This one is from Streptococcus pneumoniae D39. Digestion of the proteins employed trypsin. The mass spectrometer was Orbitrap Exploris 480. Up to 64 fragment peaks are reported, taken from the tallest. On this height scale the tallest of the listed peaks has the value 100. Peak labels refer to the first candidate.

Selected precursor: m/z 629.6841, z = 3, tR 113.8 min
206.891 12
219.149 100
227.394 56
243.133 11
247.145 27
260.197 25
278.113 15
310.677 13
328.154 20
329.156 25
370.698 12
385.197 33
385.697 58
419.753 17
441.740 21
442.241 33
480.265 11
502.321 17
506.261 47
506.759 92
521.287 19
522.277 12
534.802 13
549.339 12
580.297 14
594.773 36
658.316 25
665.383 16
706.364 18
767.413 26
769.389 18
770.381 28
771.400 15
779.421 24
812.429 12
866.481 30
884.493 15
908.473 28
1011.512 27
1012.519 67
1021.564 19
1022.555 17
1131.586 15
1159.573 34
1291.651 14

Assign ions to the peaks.
y2 +IK 260.197, y4 +LE 502.321, y5 +Y 665.383, y6 +N 779.421, y7 +E 908.473, y8 +I 1021.564, b2 +FV 247.145, b7 767.413, b8 +V 866.481, y12-NH3(2+) 706.364, y14-NH3(2+) 812.429, a2 219.149

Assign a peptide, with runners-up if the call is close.
- FVLVHNGVIENYLEIK - 99%

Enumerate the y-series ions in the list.
y2, y4, y5, y6, y7 and y8.

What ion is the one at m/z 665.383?
m/z 665.383 is identified as y5, representing the last 5 residues (YLEIK), charge 1+.